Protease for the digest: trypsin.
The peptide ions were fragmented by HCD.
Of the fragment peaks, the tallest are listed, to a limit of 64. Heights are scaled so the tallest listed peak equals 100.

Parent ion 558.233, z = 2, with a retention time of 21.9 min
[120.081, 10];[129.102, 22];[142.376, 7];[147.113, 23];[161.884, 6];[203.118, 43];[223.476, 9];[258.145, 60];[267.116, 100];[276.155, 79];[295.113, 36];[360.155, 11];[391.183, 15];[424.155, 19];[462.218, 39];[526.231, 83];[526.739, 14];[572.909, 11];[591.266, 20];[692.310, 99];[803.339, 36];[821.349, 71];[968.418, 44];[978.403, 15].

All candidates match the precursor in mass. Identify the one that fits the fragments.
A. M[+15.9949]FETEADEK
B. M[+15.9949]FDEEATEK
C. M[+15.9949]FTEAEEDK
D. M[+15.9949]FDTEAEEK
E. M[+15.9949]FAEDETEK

Answer: A
Matches (b and y ions) = 10 for A, 5 for B, 6 for C, 5 for D and 5 for E.

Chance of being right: 99%
Annotated peaks: imm(F) 120.081 | y1-H2O 129.102 | y1 147.113 | y2-H2O 258.145 | a2 267.116 | y2 276.155 | b2 295.113 | b3-CH4SO 360.155 | y3 391.183 | b3 424.155 | y4 462.218 | parent-CH4SO^2 526.231 | y5 591.266 | y6 692.310 | y7-H2O 803.339 | y7 821.349 | y8 968.418